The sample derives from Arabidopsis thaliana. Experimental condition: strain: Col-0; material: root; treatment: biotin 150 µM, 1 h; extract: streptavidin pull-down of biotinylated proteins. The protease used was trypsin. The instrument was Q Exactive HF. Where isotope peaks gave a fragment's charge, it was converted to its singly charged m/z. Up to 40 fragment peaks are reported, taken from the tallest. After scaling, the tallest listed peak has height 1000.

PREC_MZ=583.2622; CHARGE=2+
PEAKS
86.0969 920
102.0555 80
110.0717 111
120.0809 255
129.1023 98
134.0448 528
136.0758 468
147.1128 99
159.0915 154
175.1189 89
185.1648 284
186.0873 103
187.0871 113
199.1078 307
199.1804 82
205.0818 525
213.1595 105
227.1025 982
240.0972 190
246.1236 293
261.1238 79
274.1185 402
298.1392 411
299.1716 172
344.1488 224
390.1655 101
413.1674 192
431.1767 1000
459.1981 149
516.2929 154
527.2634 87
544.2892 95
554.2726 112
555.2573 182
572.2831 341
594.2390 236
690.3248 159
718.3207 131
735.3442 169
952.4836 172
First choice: SWANLYPEAD (prob. 0.99)
Modified residues: none
Formula: C53H72N12O18
Labelled peaks: y1 at 134.0448 | y2 at 205.0818 | y4 at 431.1767 | y5 at 594.2390 | b2 at 274.1185 | b4 at 459.1981 | b5 at 572.2831 | b6 at 735.3442 | y4-H2O at 413.1674 | b5-H2O at 554.2726 | b5-NH3 at 555.2573 | b6-NH3 at 718.3207 | a2 at 246.1236 | a5 at 544.2892 | internal AN at 186.0873 | internal PE-CO at 199.1078 | internal PE at 227.1025 | internal YP at 261.1238 | internal PEA at 298.1392 | internal ANL at 299.1716 | internal YPE at 390.1655 | imm L/I at 86.0969 | imm E at 102.0555 | imm Y at 136.0758 | imm W at 159.0915